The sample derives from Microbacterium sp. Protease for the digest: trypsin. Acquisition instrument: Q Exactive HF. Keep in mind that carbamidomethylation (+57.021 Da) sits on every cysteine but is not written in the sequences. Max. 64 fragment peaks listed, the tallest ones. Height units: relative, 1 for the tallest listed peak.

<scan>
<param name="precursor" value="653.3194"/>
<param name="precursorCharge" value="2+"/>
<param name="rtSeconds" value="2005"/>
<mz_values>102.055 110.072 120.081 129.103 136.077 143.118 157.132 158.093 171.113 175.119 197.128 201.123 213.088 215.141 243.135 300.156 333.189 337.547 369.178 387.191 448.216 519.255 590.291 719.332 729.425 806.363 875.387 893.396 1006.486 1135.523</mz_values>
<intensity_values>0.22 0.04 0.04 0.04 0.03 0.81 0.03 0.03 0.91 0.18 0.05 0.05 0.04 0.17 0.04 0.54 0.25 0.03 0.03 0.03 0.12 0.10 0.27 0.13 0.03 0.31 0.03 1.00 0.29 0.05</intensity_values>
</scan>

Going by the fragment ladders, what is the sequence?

The precursor appears at m/z 653.3194 with charge 2+; its neutral mass is 1304.624 Da.

Stepping through the y ions from the C-terminus, beginning from water plus a proton (19.018):
y1 175.119: +156.101 = R
y3 333.189: +158.070 = a mass that would fit A + S, or G + T
y4 448.216: +115.027 = D
y5 519.255: +71.039 = A
y6 590.291: +71.036 = A
y7 719.332: +129.041 = E
y8 806.363: +87.031 = S
y9 893.396: +87.033 = S
y10 1006.486: +113.090 = L/I
y11 1135.523: +129.037 = E
What remains between the final y ion and the whole peptide (MH+)? 170.11 = a mass that would fit A + V, or G + L/I

From the N-terminus, the b series, with one proton (1.007) as its origin:
b2 171.113: +170.106 = a mass that would fit A + V, or G + L/I
b3 300.156: +129.043 = E

These singly charged ions give only part of the sequence: <170.106>ELSSEAAD<158.070>R. Mass does not tell L from I, so L stands for either.

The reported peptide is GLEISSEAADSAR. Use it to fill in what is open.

170.106 Da is GL, whose residues add up to 170.106.
158.070 Da is SA, whose residues add up to 158.069.
Total: 1304.621 Da calculated, 1304.624 Da from the precursor.

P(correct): 99%
Identified fragments: 102.06: immonium E, 143.12: a2, 158.09: y1-NH3, 171.11: b2, 175.12: y1, 201.12: internal-IS, 215.14: internal-LE-CO, 243.14: internal-LE, 300.16: b3, 333.19: y3, 448.22: y4, 519.26: y5, 590.29: y6, 719.33: y7, 806.36: y8, 875.39: y9-H2O, 893.40: y9, 1006.49: y10, 1135.52: y11